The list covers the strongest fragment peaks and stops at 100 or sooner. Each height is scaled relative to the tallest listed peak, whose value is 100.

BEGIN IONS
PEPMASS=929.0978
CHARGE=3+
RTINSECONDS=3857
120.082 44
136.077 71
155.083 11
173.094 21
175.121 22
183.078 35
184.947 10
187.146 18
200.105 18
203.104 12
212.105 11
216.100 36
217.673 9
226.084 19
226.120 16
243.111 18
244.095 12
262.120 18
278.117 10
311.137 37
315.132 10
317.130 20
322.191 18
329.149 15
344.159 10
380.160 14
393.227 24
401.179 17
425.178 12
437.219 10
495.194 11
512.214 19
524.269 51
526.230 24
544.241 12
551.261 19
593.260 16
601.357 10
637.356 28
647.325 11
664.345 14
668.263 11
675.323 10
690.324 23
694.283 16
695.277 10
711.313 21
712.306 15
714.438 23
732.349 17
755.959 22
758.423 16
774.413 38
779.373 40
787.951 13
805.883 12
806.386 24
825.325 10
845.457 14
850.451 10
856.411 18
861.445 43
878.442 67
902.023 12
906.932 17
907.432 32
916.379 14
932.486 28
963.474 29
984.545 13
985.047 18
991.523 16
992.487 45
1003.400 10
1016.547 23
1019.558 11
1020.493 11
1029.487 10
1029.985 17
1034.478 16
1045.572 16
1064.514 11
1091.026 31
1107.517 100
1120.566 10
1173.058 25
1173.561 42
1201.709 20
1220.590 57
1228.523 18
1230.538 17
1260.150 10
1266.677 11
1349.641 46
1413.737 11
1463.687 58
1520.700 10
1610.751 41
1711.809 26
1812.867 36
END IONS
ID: EAQNTNAMLTTFNEIDMSHIMAFR (0.99)
Theoretical neutral mass: 2784.2670 Da
Precursor mass error: +1.7 ppm
Explained intensity: 55%
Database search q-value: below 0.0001
Source protein: Dihydrolipoyllysine-residue succinyltransferase component of 2-oxoglutarate dehydrogenase complex, mitochondrial (LOC113492358, A0A7E5VBH2)
Observed mass: 2784.272 Da
Order taken from the database: E1-Q3, N4-T5, A7-M8
Fragment ions: 120.08 = imm(F), 173.09 = a2, 175.12 = y1, 183.08 = b2-H2O, 200.11 = int AQ, 203.10 = int TT, 216.10 = int NT, 226.08 = int NE-H2O, 243.11 = int QN, 244.10 = int NE, 262.12 = int FN, 311.14 = b3-H2O, 317.13 = int NAM, 322.19 = y2, 329.15 = b3, 344.16 = int QNT, 393.23 = y3, 401.18 = int NTNA, 425.18 = b4-H2O, 524.27 = y4, 526.23 = b5-H2O, 544.24 = b5, 637.36 = y5, 675.32 = y11^2, 711.31 = b7-H2O, 732.35 = y12^2, 774.41 = y6, 805.88 = y13^2, 806.39 = y13^2 M+1, 856.41 = y14^2, 861.45 = y7, 906.93 = y15^2, 907.43 = y15^2 M+1, 963.47 = y16^2, 992.49 = y8, 1064.51 = y18^2, 1107.52 = y9, 1220.59 = y10, 1349.64 = y11, 1463.69 = y12, 1610.75 = y13, 1711.81 = y14, 1812.87 = y15

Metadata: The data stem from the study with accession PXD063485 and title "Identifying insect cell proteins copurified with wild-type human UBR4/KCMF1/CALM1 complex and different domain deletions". This sample is of Trichoplusia ni origin. Experimental condition: strain: High Five cells; material: purified recombinant human UBR4/KCMF1/CALM1 complex with copurified insect proteins; extract: HisTrap affinity and size-exclusion purification. Digestion of the proteins employed trypsin. Fragmentation: HCD; instrument: Orbitrap Exploris 480.